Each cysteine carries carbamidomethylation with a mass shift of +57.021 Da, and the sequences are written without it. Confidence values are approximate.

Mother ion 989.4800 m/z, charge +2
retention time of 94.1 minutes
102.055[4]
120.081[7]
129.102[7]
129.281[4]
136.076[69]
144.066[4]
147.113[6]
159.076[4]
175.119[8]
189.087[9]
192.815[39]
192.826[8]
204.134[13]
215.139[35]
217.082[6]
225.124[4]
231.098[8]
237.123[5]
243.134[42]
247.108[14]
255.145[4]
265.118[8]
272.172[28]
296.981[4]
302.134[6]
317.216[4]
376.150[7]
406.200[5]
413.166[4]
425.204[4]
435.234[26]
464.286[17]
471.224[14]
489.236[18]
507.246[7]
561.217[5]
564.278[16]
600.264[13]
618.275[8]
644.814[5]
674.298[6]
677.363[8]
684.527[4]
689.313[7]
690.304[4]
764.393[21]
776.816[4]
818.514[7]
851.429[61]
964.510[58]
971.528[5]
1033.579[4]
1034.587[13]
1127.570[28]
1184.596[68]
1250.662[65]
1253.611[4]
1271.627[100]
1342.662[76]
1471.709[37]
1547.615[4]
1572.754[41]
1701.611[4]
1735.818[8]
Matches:
  ELYTEASGYISSLEYPR: 0.99
Elemental formula: C89H132N20O31; Monoisotopic mass: 1976.9367 Da; Precursor mass error: +4.4 ppm; Intensity explained: 74%; Backbone bonds with an ion: 15 of 16; Protein: Complement C1r subcomponent (C1R, P00736); Protein's organism: Homo sapiens; Precursor neutral mass: 1976.945 Da
Fragment annotation: 102.055 = a1, 136.076 = Y immonium, 159.076 = internal-AS, 175.119 = y1, 215.139 = a2, 225.124 = b2-18, 231.098 = internal-TE, 237.123 = internal-YT-28, 243.134 = b2, 247.108 = internal-YT-18, 255.145 = y2-17, 265.118 = internal-YT, 272.172 = y2, 302.134 = internal-TEA, 406.200 = b3, 435.234 = y3, 489.236 = b4-18, 507.246 = b4, 564.278 = y4, 618.275 = b5-18, 677.363 = y5, 689.313 = b6-18, 764.393 = y6, 851.429 = y7, 964.510 = y8, 1127.570 = y9, 1184.596 = y10, 1253.611 = y11-18, 1271.627 = y11, 1342.662 = y12, 1471.709 = y13, 1572.754 = y14, 1735.818 = y15

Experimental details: The sample under study is from Homo sapiens. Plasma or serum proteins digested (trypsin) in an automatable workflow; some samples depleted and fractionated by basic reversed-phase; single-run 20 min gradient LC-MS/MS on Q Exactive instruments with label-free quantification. Sample conditions: extract: depleted plasma, basic reversed-phase peptide fraction; fraction: 1. The fragmentation method was HCD.